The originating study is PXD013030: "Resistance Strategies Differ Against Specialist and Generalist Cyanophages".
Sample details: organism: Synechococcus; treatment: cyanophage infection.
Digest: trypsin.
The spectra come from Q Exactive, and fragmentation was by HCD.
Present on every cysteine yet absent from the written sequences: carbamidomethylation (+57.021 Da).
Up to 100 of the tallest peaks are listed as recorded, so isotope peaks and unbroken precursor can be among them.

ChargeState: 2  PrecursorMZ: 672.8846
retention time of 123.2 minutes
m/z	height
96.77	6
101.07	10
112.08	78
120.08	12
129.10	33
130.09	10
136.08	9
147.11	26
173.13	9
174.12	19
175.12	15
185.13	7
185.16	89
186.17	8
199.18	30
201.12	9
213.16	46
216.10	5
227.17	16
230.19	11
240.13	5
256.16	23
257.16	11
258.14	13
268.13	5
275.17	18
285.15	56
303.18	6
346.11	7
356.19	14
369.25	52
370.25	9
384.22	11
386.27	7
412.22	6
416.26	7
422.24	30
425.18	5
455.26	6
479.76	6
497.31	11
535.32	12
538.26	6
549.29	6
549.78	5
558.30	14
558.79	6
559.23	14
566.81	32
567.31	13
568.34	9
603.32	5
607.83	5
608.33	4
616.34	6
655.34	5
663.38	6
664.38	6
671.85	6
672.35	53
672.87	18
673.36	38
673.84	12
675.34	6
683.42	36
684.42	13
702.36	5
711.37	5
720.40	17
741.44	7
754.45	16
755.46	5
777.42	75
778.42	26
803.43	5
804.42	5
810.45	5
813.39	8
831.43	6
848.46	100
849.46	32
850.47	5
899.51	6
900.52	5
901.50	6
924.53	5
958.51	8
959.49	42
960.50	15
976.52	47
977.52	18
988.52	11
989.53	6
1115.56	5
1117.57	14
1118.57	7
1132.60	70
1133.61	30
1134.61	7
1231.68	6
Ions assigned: 848.46 is y8, 185.16 is a2, 777.42 is y7, 1132.60 is y10, 285.15 is int. K(fo)Q, 369.25 is b3, 976.52 is y9, 213.16 is b2, 959.49 is y9-NH3, 129.10 is y1-H2O, 566.81 is y10²⁺, 849.46 is y8+i, 422.24 is y3, 1133.61 is y10+i, 778.42 is y7+i, 147.11 is y1, 256.16 is int. VK(fo), 977.52 is y9+i, 275.17 is y2, 720.40 is y6, 960.50 is y9-NH3+i, 558.30 is y10-NH3²⁺, 356.19 is int. K(fo)QA, 567.31 is y10²⁺+i, 258.14 is y2-NH3, 535.32 is y4, 120.08 is Imm-F, 257.16 is y2-H2O, 384.22 is int. VK(fo)Q, 497.31 is b4, 130.09 is y1-NH3, 101.07 is Imm-Q, 568.34 is b5, 370.25 is b3+i, 186.17 is a2+i, 1134.61 is y10+2i, 455.26 is int. VK(fo)QA, 831.43 is y8-NH3, 558.79 is y10-NH3²⁺+i, 663.38 is y5, 616.34 is y11²⁺, 1231.68 is y11, 810.45 is b8, 607.83 is y11-NH3²⁺, 608.33 is y11-NH3²⁺+i
Candidate sequences:
1) IVK(fo)QAGGQLFQK, probability 90%
Modified residues: formylation on K3
Molecular formula: C61H101N17O17
Monoisotopic mass: 1343.7561 Da
Error: -1.1 ppm
Matched intensity: 63%
Backbone bonds with an ion: 11 of 11
Residues the ladder does not order: none